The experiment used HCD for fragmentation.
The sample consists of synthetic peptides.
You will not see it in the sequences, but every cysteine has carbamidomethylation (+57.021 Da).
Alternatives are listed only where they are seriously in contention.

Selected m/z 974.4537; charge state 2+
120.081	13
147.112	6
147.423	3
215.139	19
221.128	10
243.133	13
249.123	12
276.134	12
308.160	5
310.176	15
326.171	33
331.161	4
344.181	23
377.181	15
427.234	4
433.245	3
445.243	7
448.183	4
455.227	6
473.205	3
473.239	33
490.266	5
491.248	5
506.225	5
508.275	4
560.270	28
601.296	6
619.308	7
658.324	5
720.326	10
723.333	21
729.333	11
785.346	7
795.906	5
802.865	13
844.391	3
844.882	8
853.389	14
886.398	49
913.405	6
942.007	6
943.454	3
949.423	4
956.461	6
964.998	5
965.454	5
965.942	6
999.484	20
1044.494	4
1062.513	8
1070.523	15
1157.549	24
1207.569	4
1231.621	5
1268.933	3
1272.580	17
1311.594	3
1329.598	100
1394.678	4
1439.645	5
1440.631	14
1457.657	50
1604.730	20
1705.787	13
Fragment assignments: immonium F (120.081), y1 (147.112), a2 (215.139), int TF-CO (221.128), b2 (243.133), int TF (249.123), int FQ (276.134), y2 (310.176), b3-H2O (326.171), b3 (344.181), int TFQ (377.181), int FQGD (448.183), y3-H2O (455.227), y3 (473.239), int ITFQ (490.266), b4 (491.248), y4 (560.270), b5-H2O (601.296), b5 (619.308), b6-H2O (658.324), y12-H2O²⁺ (720.326), y5 (723.333), y12²⁺ (729.333), y13²⁺ (802.865), y14-H2O²⁺ (844.391), y14-NH3²⁺ (844.882), y14²⁺ (853.389), y6 (886.398), b9 (949.423), prec-H2O²⁺ (965.454), prec-NH3²⁺ (965.942), y7 (999.484), b10-H2O (1044.494), b10 (1062.513), y8 (1070.523), y9 (1157.549), b11-H2O (1207.569), y10 (1272.580), y11-H2O (1311.594), y11 (1329.598), y12-H2O (1439.645), y12-NH3 (1440.631), y12 (1457.657), y13 (1604.730), y14 (1705.787)
Suggested sequence: EITFQGDSAIYYSYYK (99%)
Theoretical neutral mass: 1946.8938 Da
Precursor mass error: -0.5 ppm
Share of listed intensity explained: 89%
Bonds covered: 14 of 15
Stretches of unproven order: E1-I2